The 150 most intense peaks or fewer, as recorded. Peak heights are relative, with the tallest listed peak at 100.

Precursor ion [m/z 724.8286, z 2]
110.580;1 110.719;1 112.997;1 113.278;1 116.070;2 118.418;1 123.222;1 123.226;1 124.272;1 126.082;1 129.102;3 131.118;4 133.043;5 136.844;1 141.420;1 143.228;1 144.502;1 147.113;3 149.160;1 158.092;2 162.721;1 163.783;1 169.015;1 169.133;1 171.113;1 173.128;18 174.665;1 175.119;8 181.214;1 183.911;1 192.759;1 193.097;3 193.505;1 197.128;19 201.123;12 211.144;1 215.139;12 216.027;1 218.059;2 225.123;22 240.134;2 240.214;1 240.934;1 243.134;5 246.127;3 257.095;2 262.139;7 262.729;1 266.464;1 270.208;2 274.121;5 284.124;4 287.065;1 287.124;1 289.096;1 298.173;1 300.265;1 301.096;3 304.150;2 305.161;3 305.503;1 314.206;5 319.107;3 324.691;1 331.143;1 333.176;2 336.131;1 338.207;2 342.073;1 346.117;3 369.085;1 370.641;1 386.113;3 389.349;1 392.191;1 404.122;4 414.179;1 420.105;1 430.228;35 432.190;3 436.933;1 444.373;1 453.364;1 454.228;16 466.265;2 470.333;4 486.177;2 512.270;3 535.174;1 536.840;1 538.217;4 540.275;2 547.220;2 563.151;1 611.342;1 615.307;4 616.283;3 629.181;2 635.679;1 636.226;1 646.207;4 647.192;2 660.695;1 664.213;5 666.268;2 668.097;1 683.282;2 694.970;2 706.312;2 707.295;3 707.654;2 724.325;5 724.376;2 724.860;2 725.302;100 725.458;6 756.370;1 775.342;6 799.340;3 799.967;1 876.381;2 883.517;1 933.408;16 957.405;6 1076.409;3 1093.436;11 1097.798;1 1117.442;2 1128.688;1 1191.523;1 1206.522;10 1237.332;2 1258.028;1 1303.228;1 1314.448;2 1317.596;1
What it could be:
1. [+42.0106]-TVLC[+57.0215]GTC[+57.0215]GQPADK: high
Modifications: acetylation on the N-terminus, carbamidomethylation on C4 and carbamidomethylation on C7
Elemental formula: C58H97N17O22S2
Calculated monoisotopic mass: 1447.6436 Da
Precursor mass error: -0.6 ppm
Bond coverage: 10 of 12
Source protein: Prelamin-A/C (LMNA, P02545)
Location: 585-597
Protein's organism: Homo sapiens
Precursor neutral mass: 1447.643 Da
Marked peaks: a1 (116.070); y1-H2O (129.102); immonium C(cam) (133.043); y1 (147.113); a2 (215.139); b2-H2O (225.123); b2 (243.134); y2 (262.139); int. PAD (284.124); int. C[+57.0215]GT-H2O (301.096); int. C[+57.0215]GT (319.107); int. LC[+57.0215]G (331.143); y3 (333.176); b3-H2O (338.207); int. C[+57.0215]GQ (346.117); y4 (430.228); int. LC[+57.0215]GT (432.190); y10-H2O^2+ (538.217); y5-H2O (540.275); y10^2+ (547.220); y6 (615.307); y7 (775.342); y8 (876.381); y9 (933.408); y10-NH3 (1076.409); y10 (1093.436); y11 (1206.522)

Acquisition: Sample origin: Homo sapiens. The sample: clinical group: histologically normal; time: adult; material: testis; extract: SDS-PAGE gel protein fractionation; method: gel fractionation, LTQ Orbitrap Elite; fraction: 10. Cleavage enzyme: trypsin. Fragmentation by HCD.